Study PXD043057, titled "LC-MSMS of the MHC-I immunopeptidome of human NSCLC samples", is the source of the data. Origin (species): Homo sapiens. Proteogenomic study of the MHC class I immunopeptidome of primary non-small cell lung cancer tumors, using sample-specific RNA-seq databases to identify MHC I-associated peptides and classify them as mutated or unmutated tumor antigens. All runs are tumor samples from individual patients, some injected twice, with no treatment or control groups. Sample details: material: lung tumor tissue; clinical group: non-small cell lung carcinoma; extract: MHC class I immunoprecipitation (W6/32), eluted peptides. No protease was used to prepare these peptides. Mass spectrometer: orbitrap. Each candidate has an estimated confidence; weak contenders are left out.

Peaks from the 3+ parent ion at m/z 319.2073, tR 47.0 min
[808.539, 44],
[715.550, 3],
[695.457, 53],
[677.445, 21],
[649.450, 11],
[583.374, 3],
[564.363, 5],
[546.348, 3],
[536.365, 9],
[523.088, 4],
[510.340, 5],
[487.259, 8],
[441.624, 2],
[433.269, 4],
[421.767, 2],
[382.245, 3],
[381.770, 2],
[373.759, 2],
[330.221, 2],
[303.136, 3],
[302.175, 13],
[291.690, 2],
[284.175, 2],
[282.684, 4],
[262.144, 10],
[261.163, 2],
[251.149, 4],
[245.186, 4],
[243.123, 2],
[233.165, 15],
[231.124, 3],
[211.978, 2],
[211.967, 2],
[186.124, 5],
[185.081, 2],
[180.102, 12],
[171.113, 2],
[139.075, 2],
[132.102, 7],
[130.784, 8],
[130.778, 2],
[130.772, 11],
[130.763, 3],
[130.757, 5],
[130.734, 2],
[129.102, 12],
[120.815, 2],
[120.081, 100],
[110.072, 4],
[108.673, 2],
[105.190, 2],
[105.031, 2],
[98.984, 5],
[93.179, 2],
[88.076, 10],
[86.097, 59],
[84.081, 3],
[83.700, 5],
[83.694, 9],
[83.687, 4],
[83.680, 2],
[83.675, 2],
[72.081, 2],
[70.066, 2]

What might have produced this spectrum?
FLGKKHLL (99%)

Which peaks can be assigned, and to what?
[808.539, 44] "y7",
[715.550, 3] "unassigned",
[695.457, 53] "y6",
[677.445, 21] "unassigned",
[649.450, 11] "unassigned",
[583.374, 3] "unassigned",
[564.363, 5] "unassigned",
[546.348, 3] "unassigned",
[536.365, 9] "unassigned",
[523.088, 4] "unassigned",
[510.340, 5] "y4",
[487.259, 8] "unassigned",
[441.624, 2] "unassigned",
[433.269, 4] "unassigned",
[421.767, 2] "unassigned",
[382.245, 3] "y3",
[381.770, 2] "unassigned",
[373.759, 2] "unassigned",
[330.221, 2] "unassigned",
[303.136, 3] "unassigned",
[302.175, 13] "unassigned",
[291.690, 2] "unassigned",
[284.175, 2] "unassigned",
[282.684, 4] "unassigned",
[262.144, 10] "unassigned",
[261.163, 2] "b2",
[251.149, 4] "int HL",
[245.186, 4] "y2",
[243.123, 2] "unassigned",
[233.165, 15] "a2",
[231.124, 3] "unassigned",
[211.978, 2] "unassigned",
[211.967, 2] "unassigned",
[186.124, 5] "int GK",
[185.081, 2] "unassigned",
[180.102, 12] "unassigned",
[171.113, 2] "int LG",
[139.075, 2] "unassigned",
[132.102, 7] "y1",
[130.784, 8] "unassigned",
[130.778, 2] "unassigned",
[130.772, 11] "unassigned",
[130.763, 3] "unassigned",
[130.757, 5] "unassigned",
[130.734, 2] "unassigned",
[129.102, 12] "unassigned",
[120.815, 2] "unassigned",
[120.081, 100] "F immonium",
[110.072, 4] "H immonium",
[108.673, 2] "unassigned",
[105.190, 2] "unassigned",
[105.031, 2] "unassigned",
[98.984, 5] "unassigned",
[93.179, 2] "unassigned",
[88.076, 10] "unassigned",
[86.097, 59] "L/I immonium",
[84.081, 3] "K-NH3 immonium",
[83.700, 5] "unassigned",
[83.694, 9] "unassigned",
[83.687, 4] "unassigned",
[83.680, 2] "unassigned",
[83.675, 2] "unassigned",
[72.081, 2] "unassigned",
[70.066, 2] "unassigned"

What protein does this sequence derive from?
Trafficking protein particle complex subunit 2 (TRAPPC2, P0DI81), residues 132 to 139.

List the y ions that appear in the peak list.
y1, y2, y3, y4, y6 and y7.

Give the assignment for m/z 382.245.
m/z 382.245 represents y3, namely the last 3 residues (HLL), charge 1+.